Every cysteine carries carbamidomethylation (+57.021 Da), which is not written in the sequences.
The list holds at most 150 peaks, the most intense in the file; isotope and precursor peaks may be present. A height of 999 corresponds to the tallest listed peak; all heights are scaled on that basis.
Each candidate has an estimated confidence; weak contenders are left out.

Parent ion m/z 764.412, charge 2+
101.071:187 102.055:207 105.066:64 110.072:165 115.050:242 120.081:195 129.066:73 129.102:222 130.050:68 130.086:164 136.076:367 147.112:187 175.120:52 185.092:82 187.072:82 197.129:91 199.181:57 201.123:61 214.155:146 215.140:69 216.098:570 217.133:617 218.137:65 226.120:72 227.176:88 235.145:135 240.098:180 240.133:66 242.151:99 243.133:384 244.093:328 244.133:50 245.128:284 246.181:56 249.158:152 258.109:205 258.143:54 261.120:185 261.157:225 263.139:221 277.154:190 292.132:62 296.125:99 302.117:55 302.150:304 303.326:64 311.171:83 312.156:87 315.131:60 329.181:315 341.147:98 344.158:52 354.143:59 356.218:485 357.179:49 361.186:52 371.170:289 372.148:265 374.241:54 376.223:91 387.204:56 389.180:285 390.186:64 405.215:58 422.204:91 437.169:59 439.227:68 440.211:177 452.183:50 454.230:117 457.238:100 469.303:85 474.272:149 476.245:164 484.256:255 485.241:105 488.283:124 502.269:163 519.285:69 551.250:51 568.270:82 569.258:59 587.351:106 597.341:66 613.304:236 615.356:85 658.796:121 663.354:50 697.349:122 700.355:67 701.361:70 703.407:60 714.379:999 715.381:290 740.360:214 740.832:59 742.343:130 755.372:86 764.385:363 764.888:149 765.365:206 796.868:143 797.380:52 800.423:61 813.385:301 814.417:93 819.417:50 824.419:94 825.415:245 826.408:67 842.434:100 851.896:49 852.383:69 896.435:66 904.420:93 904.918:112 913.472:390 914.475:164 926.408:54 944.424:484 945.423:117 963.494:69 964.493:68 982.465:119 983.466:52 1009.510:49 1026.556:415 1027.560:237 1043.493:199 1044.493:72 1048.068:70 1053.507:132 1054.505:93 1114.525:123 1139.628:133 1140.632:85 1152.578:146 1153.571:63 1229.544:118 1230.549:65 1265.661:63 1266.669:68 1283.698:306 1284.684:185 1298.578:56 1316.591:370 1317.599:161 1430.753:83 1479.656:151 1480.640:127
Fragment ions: {"147.112": "y(1)", "261.157": "y(2)", "374.241": "y(3)", "488.283": "y(4)", "714.379": "y(6)", "842.434": "y(7)", "913.472": "y(8)", "457.238": "y(8) 2+", "1026.556": "y(9)", "1139.628": "y(10)", "1283.698": "y(12)", "1430.753": "y(13)", "245.128": "b(2)", "302.150": "b(3)", "389.180": "b(4)", "502.269": "b(5)", "615.356": "b(6)", "129.102": "y(1)-H2O", "130.086": "y(1)-NH3", "244.133": "y(2)-NH3", "697.349": "y(6)-NH3", "824.419": "y(7)-H2O", "825.415": "y(7)-NH3", "896.435": "y(8)-NH3", "1009.510": "y(9)-NH3", "1265.661": "y(12)-H2O", "1266.669": "y(12)-NH3", "371.170": "b(4)-H2O", "484.256": "b(5)-H2O", "597.341": "b(6)-H2O", "217.133": "a(2)", "361.186": "a(4)", "474.272": "a(5)", "587.351": "a(6)", "240.133": "internal-GSI-H2O", "258.143": "internal-GSI", "341.147": "internal-PEN", "357.179": "internal-ENL", "405.215": "internal-FGSI", "454.230": "internal-PENL", "568.270": "internal-PENLN", "101.071": "imm(Q)", "102.055": "imm(E)", "120.081": "imm(F)", "218.137": "a(2) isotope", "390.186": "b(4) isotope", "715.381": "y(6) isotope", "914.475": "y(8) isotope", "1027.560": "y(9) isotope", "1140.632": "y(10) isotope"}
Peptide call: PFGSILAQPENLNK - 99%
PTMs: none; Elemental formula: C69H110N18O21; Calculated monoisotopic mass: 1526.8093 Da; Explained intensity: 40%; Bonds covered: 12 of 13; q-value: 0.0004; Precursor neutral mass: 1526.809 Da; Residues the ladder does not order: P9-E10

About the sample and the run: Cleaved with trypsin. The technique used to fragment the peptides was HCD.